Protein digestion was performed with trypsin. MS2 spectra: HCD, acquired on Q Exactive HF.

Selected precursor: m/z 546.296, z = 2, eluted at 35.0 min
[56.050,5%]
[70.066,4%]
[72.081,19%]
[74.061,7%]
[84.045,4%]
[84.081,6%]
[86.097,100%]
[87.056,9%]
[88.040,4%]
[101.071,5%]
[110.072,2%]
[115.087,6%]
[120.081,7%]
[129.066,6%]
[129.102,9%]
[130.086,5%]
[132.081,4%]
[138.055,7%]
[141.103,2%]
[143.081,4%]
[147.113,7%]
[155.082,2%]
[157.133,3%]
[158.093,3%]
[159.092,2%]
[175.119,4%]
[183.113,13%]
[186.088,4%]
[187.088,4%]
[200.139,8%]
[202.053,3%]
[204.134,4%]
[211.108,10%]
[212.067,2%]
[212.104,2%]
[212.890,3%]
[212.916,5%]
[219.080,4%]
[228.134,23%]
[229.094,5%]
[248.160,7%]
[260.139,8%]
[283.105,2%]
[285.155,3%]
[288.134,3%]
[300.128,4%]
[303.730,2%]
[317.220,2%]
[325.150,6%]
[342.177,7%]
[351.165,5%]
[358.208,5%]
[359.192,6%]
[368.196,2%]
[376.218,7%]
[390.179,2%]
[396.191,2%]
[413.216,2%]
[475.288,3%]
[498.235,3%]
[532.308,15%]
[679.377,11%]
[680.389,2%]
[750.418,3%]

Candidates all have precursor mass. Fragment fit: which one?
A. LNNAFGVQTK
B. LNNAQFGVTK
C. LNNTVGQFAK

The answer is A. Matched b and y fragment ions: 10 for A, 7 for B and 4 for C.

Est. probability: 0.99
Fragment assignments: imm(L/I) (86.097); b2 (228.134); imm(V) (72.081); y5 (532.308); y6 (679.377); b2-17 (211.108); y1-18 (129.102); imm(N) (87.056); a2 (200.139); y2 (248.160); y3 (376.218); imm(T) (74.061); imm(F) (120.081); b3 (342.177); y1 (147.113); imm(K-17) (84.081); b3-17 (325.150); y3-17 (359.192); imm(Q) (101.071); int NN (229.094); y3-18 (358.208); y1-17 (130.086); imm(Q-17) (84.045); int NNA (300.128); int NA (186.088); int GVQ (285.155); y4 (475.288); int NA-28 (158.093); y7 (750.418); b4 (413.216); b4-17 (396.191); int NAFG (390.179)